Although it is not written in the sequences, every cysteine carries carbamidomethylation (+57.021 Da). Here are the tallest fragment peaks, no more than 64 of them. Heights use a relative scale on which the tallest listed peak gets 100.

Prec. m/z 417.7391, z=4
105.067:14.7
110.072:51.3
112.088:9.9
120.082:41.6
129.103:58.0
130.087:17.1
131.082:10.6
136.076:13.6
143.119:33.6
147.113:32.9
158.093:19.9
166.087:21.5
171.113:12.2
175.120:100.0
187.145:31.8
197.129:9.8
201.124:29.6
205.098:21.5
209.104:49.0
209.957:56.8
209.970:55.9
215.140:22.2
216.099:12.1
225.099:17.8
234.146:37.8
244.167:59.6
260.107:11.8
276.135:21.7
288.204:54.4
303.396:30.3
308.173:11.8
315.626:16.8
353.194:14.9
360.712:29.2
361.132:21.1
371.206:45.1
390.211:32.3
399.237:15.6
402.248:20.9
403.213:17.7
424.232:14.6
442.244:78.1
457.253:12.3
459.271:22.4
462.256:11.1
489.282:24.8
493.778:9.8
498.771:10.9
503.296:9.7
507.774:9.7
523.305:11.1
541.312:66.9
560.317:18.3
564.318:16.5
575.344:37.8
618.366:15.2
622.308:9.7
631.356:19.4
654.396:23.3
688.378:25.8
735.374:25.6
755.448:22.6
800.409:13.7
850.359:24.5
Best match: VM(+15.99)RPGKDITLVAHSK, probability 99%
PTMs: oxidation on M2
Precursor mass error: +5.0 ppm
Protein: Pyruvate dehydrogenase E1 component subunit beta, mitochondrial (Pdhb, Q7K5K3)
Residues: 226-240
Organism: Drosophila melanogaster
Precursor neutral mass: 1666.927 Da
Stretches of unproven order: V1-R3, P4-D7
Fragment assignments:
105.067:14.7 <?>
110.072:51.3 <immonium H>
112.088:9.9 <immonium R-NH3>
120.082:41.6 <?>
129.103:58.0 <y1-H2O>
130.087:17.1 <y1-NH3>
131.082:10.6 <?>
136.076:13.6 <?>
143.119:33.6 <?>
147.113:32.9 <y1>
158.093:19.9 <?>
166.087:21.5 <?>
171.113:12.2 <?>
175.120:100.0 <?>
187.145:31.8 <?>
197.129:9.8 <?>
201.124:29.6 <?>
205.098:21.5 <?>
209.104:49.0 <?>
209.957:56.8 <?>
209.970:55.9 <?>
215.140:22.2 <?>
216.099:12.1 <?>
225.099:17.8 <?>
234.146:37.8 <y2>
244.167:59.6 <?>
260.107:11.8 <?>
276.135:21.7 <?>
288.204:54.4 <?>
303.396:30.3 <?>
308.173:11.8 <internal VAH>
315.626:16.8 <?>
353.194:14.9 <y3-H2O>
360.712:29.2 <?>
361.132:21.1 <?>
371.206:45.1 <y3>
390.211:32.3 <?>
399.237:15.6 <?>
402.248:20.9 <?>
403.213:17.7 <b3>
424.232:14.6 <y4-H2O>
442.244:78.1 <y4>
457.253:12.3 <b8^2>
459.271:22.4 <?>
462.256:11.1 <?>
489.282:24.8 <?>
493.778:9.8 <?>
498.771:10.9 <b9-H2O^2>
503.296:9.7 <?>
507.774:9.7 <b9^2>
523.305:11.1 <y5-H2O>
541.312:66.9 <y5>
560.317:18.3 <?>
564.318:16.5 <b10^2>
575.344:37.8 <?>
618.366:15.2 <?>
622.308:9.7 <?>
631.356:19.4 <?>
654.396:23.3 <y6>
688.378:25.8 <?>
735.374:25.6 <?>
755.448:22.6 <y7>
800.409:13.7 <b7>
850.359:24.5 <?>

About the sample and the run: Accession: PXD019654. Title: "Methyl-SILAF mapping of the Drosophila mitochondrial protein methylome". The sample analysed here came from Drosophila melanogaster. Digestion enzyme: trypsin. For these spectra the fragmentation method was HCD.